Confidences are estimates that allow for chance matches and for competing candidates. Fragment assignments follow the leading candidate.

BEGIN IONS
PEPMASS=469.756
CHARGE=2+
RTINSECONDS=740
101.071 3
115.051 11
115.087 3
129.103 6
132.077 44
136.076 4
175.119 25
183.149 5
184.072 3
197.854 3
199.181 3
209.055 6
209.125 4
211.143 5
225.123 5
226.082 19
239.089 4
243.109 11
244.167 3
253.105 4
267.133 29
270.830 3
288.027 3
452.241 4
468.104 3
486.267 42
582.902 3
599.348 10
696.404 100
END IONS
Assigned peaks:
175.119	y1 +R
486.267	y4 +PVD
599.348	y5 +L
696.404	y6 +P
243.109	b2 +NQ
226.082	b2-NH3
183.149	PL-CO internal
211.143	PL internal
101.071	imm(Q)
Candidate sequences:
  NQPLPVDR: 0.99
Molecular formula: C40H67N13O13
Calculated mass: 937.4981 Da
Explained intensity: 60%
Bond coverage: 4 of 7
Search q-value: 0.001
Organism: Clostridioides difficile
Residues the ladder does not order: N1-Q2, P5-D7

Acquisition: The sample was obtained from Clostridioides difficile 630. Cleavage enzyme: trypsin. Fragmentation was done with HCD.